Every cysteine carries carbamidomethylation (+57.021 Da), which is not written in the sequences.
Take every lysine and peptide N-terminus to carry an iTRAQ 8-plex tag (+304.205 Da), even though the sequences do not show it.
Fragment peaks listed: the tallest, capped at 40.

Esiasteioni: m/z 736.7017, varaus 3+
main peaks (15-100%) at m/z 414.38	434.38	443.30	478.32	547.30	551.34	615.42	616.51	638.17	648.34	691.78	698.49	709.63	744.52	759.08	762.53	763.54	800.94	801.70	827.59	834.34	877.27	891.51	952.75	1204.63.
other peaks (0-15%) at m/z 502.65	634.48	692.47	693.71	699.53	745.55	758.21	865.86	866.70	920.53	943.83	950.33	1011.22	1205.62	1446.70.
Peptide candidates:
* EISQPTEDLEFHGVM(ox)R: almost certain
PTMs: oxidation on M15 | Elemental formula: C88[13C]7H150N25[15N]O32S | Explained intensity: 44% | Protein: Afadin (Afdn, O35889) | Location: 29-44 | Precursor neutral mass: 2207.083 Da
Ion assignments:
m/z 478.32: y4
m/z 615.42: y5
m/z 891.51: y7
m/z 502.65: y8²⁺
m/z 434.38: b1
m/z 547.30: b2
m/z 634.48: b3
m/z 1204.63: b8
m/z 865.86: b12²⁺
m/z 551.34: y9-H2O²⁺
m/z 744.52: b4-H2O or y6-H2O
m/z 762.53: b4 or y6
m/z 1446.70: y12 or b10
m/z 1205.62: b8+i

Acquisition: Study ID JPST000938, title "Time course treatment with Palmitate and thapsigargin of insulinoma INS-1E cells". The sample under study is from Rattus rattus. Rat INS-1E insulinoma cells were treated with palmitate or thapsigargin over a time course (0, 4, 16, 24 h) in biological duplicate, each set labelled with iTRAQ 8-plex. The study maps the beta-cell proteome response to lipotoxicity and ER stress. Sample conditions: material: INS-1E insulinoma cells; strain: INS-1E. Protein cleavage by trypsin. Acquisition details: instrument LTQ Orbitrap Velos, fragmentation CID. Low-resolution MS/MS; allow 0.5 m/z on fragment masses.